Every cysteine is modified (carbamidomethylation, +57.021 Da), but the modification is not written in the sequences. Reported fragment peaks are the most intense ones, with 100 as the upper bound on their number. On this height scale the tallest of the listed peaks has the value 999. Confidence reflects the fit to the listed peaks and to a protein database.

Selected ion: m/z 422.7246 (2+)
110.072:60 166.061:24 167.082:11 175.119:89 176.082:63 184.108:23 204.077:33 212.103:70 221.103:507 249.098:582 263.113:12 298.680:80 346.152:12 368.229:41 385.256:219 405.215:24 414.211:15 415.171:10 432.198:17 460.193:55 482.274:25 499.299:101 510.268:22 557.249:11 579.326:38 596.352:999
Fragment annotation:
- 175.12: y1
- 385.26: y3
- 499.30: y4
- 596.35: y5
- 298.68: y5²⁺
- 249.10: b2
- 346.15: b3
- 460.19: b4
- 557.25: b5
- 368.23: y3-NH3
- 482.27: y4-NH3
- 579.33: y5-NH3
- 221.10: a2
- 432.20: a4
- 414.21: parent-NH3²⁺
- 184.11: internal-PN-CO
- 212.10: internal-PN
- 110.07: imm H
Likeliest peptide: [-17.0265]-QHPNPLR
Probability correct: 99%
PTMs: cyclisation to pyroglutamate on the N-terminus; Chemical formula: C37H57N13O10; Cleavages seen: 5 of 6; Protein match: Platelet-activating factor acetylhydrolase IB subunit alpha1 (PAFAH1B3, Q15102); Species: Homo sapiens; Neutral mass: 843.435 Da

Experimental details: Species sampled: Homo sapiens. How were the ions fragmented? By HCD.